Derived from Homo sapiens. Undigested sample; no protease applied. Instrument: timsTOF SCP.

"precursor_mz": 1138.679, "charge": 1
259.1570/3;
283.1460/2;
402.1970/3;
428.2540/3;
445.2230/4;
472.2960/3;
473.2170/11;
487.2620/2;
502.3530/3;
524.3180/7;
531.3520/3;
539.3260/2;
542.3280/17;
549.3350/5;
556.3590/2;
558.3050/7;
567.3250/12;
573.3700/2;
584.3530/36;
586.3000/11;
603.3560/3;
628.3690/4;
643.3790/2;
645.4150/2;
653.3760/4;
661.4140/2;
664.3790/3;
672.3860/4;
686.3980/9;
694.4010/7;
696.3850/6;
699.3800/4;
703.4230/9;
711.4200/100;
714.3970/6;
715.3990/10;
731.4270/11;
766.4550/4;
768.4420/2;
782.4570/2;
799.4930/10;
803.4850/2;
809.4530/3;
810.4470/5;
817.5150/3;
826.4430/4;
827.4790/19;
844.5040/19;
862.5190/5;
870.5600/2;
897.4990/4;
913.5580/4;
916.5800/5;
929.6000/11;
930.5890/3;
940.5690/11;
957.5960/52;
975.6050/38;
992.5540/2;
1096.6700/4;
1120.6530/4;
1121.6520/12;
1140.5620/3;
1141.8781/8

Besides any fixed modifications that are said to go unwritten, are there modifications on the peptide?
The answer is no.

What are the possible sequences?
KIADRFLLY
Confidence in the match: confident, 99%

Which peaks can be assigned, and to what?
428.25 b4, 556.36 a5, 567.33 b5-NH3, 584.35 b5, 694.40 y5-NH3, 703.42 a6, 711.42 y5, 714.40 b6-NH3, 731.43 b6, 826.44 y6, 827.48 b7-NH3, 844.50 b7, 897.50 y7, 929.60 a8, 930.59 a8 iso1, 940.57 b8-NH3, 957.60 b8, 992.55 y8-H2O, 1120.65 parent-H2O, 1121.65 parent-NH3

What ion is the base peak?
m/z: 711.4200 | Ion: y5 | Description: the last 5 residues (RFLLY), charge 1+

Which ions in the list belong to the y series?
y5, y6 and y7.

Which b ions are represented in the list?
b4, b5, b6, b7 and b8.